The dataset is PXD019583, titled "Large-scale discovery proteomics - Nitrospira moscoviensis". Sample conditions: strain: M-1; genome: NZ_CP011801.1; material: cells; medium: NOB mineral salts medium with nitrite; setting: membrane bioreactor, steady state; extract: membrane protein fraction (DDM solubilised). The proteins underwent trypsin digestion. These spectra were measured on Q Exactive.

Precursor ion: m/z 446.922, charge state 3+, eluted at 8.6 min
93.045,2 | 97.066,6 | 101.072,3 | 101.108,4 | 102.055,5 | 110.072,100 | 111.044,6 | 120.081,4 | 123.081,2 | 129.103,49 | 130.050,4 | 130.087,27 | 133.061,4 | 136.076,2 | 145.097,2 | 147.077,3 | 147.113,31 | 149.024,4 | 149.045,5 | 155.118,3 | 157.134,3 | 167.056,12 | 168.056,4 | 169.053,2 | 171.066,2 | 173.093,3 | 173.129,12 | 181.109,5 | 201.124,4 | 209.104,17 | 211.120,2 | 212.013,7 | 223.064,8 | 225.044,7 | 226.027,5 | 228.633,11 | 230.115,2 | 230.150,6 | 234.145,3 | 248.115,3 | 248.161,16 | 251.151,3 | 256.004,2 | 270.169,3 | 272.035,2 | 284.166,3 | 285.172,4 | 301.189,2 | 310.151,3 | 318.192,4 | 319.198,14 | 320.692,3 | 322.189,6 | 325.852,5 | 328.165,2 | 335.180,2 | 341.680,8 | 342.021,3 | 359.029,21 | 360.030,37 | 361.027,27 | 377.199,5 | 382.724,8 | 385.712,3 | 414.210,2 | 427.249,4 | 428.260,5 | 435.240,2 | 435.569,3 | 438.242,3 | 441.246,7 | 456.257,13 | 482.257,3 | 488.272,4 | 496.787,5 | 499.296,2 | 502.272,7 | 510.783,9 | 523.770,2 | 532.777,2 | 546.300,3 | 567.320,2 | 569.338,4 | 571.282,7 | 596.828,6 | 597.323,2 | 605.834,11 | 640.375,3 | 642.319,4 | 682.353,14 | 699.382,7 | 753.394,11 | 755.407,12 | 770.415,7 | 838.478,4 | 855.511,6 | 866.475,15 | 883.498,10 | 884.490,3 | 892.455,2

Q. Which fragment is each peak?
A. 147.113 y1 +K, 248.161 y2 +T, 319.198 y3 +A, 456.257 y4 +H, 228.633 y4++, 569.338 y5 +L, 285.172 y5++, 640.375 y6 +A, 320.692 y6++, 755.407 y7 +D, 605.834 y11++, 699.382 b6, 770.415 b7 +A, 385.712 b7++, 883.498 b8 +L, 510.783 b9++ +H, 546.300 b10++ +A, 596.828 b11++ +T, 129.103 y1-H2O, 130.087 y1-NH3, 230.150 y2-H2O, 301.189 y3-H2O, 438.242 y4-H2O, 597.323 y11-NH3++, 567.320 b5-NH3, 284.166 b5-NH3++, 682.353 b6-NH3, 341.680 b6-NH3++, 753.394 b7-NH3, 377.199 b7-NH3++, 866.475 b8-NH3, 502.272 b9-NH3++, 101.108 a1, 855.511 a8, 441.246 precursor-NH3+++, 145.097 internal AT-CO, 173.093 internal AT, 181.109 internal HA-CO, 209.104 internal HA, 251.151 internal LH, 310.151 internal HAT, 322.189 internal ALH, 102.055 immonium E, 110.072 immonium H

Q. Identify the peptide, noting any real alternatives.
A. KARVEDALHATK
Estimated confidence: 99%

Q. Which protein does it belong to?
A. Chaperonin GroEL (groEL, A0A0K2G9S5), residues 392 to 403.

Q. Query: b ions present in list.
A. b6, b7, b8, b9, b10 and b11.

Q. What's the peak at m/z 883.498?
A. m/z 883.498 represents b8, namely the first 8 residues (KARVEDAL), charge 1+.